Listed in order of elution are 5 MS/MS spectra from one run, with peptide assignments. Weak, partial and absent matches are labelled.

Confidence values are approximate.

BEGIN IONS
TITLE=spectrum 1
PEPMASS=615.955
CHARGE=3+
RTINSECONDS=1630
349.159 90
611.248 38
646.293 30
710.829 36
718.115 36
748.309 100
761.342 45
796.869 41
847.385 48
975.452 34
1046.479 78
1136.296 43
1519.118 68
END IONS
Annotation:
y2 +C[Carbamidomethyl]R[Methyl]	349.159
y5 +HFD	748.309
y6 +V	847.385
y7 +Q	975.452
y8 +A	1046.479
y11++ +GST	646.293
y12++ +E	710.829
y13++ +T	761.342
y14++ +A	796.869
Match: GPVATEGSTAQVHFDC[Carbamidomethyl]R[Methyl] (0.75); alternatively GPVATEGSTAQVHFD[Methyl]C[Carbamidomethyl]R (0.15)
The fragments leave the site open.
Neutral mass: 1844.843 Da

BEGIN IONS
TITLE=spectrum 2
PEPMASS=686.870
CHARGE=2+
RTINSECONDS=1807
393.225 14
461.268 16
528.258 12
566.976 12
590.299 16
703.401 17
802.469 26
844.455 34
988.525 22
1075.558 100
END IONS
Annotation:
y4	461.268
y6 +IE	703.401
y7 +V	802.469
y9 +GE	988.525
y10 +S	1075.558
y7-NH3++	393.225
Match: SPISGEVIEVNTK (0.90)
Monoisotopic mass: 1371.7246 Da
Share of listed intensity explained: 73%
Neutral mass: 1371.725 Da
Cleavage: one end was not made by the enzyme

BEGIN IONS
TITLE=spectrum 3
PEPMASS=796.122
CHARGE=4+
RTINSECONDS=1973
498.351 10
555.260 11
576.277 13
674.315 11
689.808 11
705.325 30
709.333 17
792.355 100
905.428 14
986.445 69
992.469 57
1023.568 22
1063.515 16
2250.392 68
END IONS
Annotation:
y4	576.277
y5 +E	705.325
y6 +S	792.355
y7 +L	905.428
y8 +S	992.469
y9 +A	1063.515
b19++	986.445
Match: GSSSSSPKPDNVQEAEKNEFASLSENEWK (0.90)
Monoisotopic mass: 3180.4483 Da
Share of listed intensity explained: 67%
Neutral mass: 3180.459 Da
Cleavage: one end was not made by the enzyme

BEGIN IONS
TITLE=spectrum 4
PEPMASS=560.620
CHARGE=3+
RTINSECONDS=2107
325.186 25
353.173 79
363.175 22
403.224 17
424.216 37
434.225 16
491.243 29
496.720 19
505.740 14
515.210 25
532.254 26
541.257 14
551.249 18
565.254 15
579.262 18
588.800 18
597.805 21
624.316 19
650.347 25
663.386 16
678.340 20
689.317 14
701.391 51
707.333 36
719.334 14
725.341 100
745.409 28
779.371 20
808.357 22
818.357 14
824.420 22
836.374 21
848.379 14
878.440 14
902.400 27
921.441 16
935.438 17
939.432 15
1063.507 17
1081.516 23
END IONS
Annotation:
y4	434.225
y7 +PLT	745.409
b8	836.374
b9 +V	935.438
b8-H2O	818.357
Match: EQLALAADVPLTAESK with an aluminium ion in place of three protons (+23.958 Da); the site is not settled (0.40); alternatively something unlisted (0.60)
Neutral mass: 1678.838 Da

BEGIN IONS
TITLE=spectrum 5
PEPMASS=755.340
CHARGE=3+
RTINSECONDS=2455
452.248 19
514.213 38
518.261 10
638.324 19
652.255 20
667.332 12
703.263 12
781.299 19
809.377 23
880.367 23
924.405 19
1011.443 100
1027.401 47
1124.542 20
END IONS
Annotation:
y4	452.248
y6 +GE	638.324
y8 +GN	809.377
y9 +D	924.405
y10 +S	1011.443
y11 +L	1124.542
b6	652.255
b7 +E	781.299
b8 +V	880.367
b9 +M[Oxidation]	1027.401
Match: DLGINDEVM[Oxidation]LLSDGNGEFTGK, carrying an aluminium ion in place of three protons (+23.958 Da) at an undetermined site (0.90)
Organism: Arabidopsis thaliana
Neutral mass: 2262.998 Da

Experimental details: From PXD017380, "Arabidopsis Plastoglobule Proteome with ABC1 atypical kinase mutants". The sample originates from Arabidopsis thaliana. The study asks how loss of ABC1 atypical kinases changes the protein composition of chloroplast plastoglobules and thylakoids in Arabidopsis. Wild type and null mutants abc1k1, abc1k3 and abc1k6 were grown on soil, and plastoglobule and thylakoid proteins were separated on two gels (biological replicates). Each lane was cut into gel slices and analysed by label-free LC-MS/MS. Recorded for this sample: strain: Col-0; time: 2.5 weeks growth; medium: soil, 16 hour photoperiod. enzyme=trypsin. Acquired on Q Exactive.